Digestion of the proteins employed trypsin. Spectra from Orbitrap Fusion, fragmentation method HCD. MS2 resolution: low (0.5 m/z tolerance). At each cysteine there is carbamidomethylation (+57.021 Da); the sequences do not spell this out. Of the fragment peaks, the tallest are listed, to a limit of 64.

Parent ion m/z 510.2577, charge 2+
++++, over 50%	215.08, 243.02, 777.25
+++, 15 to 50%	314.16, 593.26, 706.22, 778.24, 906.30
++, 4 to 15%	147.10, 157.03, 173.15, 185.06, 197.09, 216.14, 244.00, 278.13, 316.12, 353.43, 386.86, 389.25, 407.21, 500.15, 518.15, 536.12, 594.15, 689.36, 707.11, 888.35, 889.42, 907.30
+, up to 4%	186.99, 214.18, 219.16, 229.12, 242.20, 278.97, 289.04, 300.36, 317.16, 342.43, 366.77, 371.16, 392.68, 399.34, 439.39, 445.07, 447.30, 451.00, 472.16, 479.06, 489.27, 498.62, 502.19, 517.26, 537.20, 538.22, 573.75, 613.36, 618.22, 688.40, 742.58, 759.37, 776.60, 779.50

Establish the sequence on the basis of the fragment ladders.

Precursor: m/z 510.2577; charge: 2+; neutral mass: 1018.501 Da.

y ions read from the C-terminal end; the starting point is water plus a proton (19.018):
y1 147.10: +128.08 = K/Q
y2 278.13: +131.03 = M
y3 407.21: +129.08 = E
y4 536.12: +128.91 = E
y5 593.26: +57.14 = G
y6 706.22: +112.96 = L/I
y7 777.25: +71.03 = A
y8 906.30: +129.05 = E
Spacing between the final y ion and MH+: 113.21 = L/I

The b ladder begins at 1.007 (a proton) and is read from the N-terminus:
b2 243.02: +242.01 = a gap consistent with E + L/I, or K/Q + N
b3 314.16: +71.14 = A
b? 613.36: +299.20 = a gap consistent with L/I + W
Mass difference, last b ion to MH+ minus H2O: 388.14 = an open gap

Calculated mass 1018.500 Da; matched peptide LEALGEEMK. The mass differences alone cannot distinguish L from I or K from Q.

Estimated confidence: very high
Peak labels:
mz,ion
147.10,y1
215.08,a2
243.02,b2
278.13,y2
314.16,b3
407.21,y3
518.15,y4-H2O
536.12,y4
593.26,y5
594.15,y5 isotope
613.36,b6
688.40,y6-H2O
689.36,y6-NH3
706.22,y6
707.11,y6 isotope
759.37,y7-H2O
777.25,y7
778.24,y7 isotope
888.35,y8-H2O
906.30,y8
907.30,y8 isotope